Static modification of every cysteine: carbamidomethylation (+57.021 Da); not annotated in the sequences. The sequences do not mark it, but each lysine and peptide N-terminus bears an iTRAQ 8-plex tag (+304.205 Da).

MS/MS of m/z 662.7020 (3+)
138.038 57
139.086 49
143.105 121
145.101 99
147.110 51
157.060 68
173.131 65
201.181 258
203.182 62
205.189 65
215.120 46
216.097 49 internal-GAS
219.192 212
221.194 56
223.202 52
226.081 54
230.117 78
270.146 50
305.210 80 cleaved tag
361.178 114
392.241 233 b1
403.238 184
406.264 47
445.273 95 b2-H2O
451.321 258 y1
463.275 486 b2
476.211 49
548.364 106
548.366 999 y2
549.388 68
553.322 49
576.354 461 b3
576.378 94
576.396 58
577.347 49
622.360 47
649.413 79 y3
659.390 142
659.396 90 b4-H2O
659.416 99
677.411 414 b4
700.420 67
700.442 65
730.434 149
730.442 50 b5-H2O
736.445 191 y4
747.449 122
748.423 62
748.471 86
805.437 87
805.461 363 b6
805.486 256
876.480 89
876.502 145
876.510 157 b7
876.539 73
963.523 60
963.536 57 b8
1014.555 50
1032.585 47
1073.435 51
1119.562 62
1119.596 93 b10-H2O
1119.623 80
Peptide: SAITAGASSSLSTPK (secure)
Chemical formula: C71[13C]14H148N22[15N]2O29 | Theoretical neutral mass: 1985.1254 Da | Precursor error: -20.8 ppm | Intensity explained: 50% | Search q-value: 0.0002 | Protein match: RRM domain-containing protein (Ahy_A05g024753, A0A445D6I7) | Location: 42-56 | Stretches of unproven order: A5-G6, S9-L11

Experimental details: Source species: Arachis hypogaea. Conditions of this sample: run type: fraction series; material: shell; extract: high-pH reversed-phase peptide fraction; itraq channels: mixed treatment conditions. Protease for the digest: trypsin. The mass spectrometer used for acquisition was TripleTOF 5600.